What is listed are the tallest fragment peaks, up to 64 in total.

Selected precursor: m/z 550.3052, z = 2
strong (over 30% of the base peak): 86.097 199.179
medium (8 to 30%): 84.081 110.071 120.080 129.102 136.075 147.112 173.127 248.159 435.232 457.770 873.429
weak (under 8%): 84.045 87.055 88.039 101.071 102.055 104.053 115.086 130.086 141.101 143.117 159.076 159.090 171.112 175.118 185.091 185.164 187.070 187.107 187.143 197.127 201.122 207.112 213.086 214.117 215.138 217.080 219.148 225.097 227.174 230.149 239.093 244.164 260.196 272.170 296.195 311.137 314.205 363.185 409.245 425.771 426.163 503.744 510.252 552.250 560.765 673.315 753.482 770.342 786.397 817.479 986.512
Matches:
  LISLYFDTK, probability 99%
Modifications: none
Error: -0.2 ppm
Share of listed intensity explained: 69%
Bond coverage: 8 of 8
Protein: Proteasome 26S subunit, non-ATPase 11b (PSMD11, A0A671XNT5)
Protein positions: 133-141
Stretches of unproven order: none
Matched peaks:
mz,ion
147.112,y1
248.159,y2
363.185,y3
510.252,y4
673.315,y5
786.397,y6
873.429,y7
986.512,y8
227.174,b2
314.205,b3
129.102,y1-H2O
130.086,y1-NH3
230.149,y2-H2O
296.195,b3-H2O
199.179,a2
173.127,internal-IS-CO
201.122,internal-IS
217.080,internal-DT
311.137,internal-YF
426.163,internal-YFD
84.081,imm(K-NH3)
86.097,imm(L/I)
88.039,imm(D)
120.080,imm(F)
136.075,imm(Y)

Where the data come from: Taxon: Sparus aurata. Experimental condition: material: skin mucus; treatment: hypoxia. Proteolysis: trypsin. Measurements were performed with Q Exactive as the instrument.